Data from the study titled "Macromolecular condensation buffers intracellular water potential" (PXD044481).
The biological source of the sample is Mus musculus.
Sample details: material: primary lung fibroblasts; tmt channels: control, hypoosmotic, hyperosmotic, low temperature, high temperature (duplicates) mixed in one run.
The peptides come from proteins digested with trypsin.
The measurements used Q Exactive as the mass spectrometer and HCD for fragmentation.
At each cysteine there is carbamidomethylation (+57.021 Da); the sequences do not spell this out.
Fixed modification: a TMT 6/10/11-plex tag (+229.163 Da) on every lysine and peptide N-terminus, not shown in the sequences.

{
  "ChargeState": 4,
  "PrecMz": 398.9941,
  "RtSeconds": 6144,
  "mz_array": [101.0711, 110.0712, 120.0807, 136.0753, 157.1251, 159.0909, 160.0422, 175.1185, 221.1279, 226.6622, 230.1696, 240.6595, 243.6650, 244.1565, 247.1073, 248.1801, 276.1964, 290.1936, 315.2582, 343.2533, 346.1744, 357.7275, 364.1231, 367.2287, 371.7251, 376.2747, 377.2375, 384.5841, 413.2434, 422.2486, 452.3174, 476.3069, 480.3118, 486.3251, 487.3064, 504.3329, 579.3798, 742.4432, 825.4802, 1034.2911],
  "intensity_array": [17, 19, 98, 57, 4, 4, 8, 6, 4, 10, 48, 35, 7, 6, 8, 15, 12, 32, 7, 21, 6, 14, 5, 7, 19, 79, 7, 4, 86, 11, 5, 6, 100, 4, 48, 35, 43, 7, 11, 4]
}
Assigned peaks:
376.27  y1
504.33  y2
343.25  b1
480.31  b2
240.66  b2 2+
579.38  b3
290.19  b3 2+
742.44  b4
371.73  b4 2+
422.25  b5 2+
486.33  y2-H2O
487.31  y2-NH3
244.16  y2-NH3 2+
367.23  y4-NH3 2+
825.48  b5-H2O
413.24  b5-H2O 2+
315.26  a1
452.32  a2
101.07  immonium Q
110.07  immonium H
120.08  immonium F
136.08  immonium Y
230.17  cleaved tag
Leading candidate: IHVYTFVQK - 0.99
Calculated monoisotopic mass: 1591.9492 Da
Precursor mass error: -1.2 ppm
Share of listed intensity explained: 86%
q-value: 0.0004
Protein match: Ectonucleoside triphosphate diphosphohydrolase 5 (Entpd5, Q9WUZ9)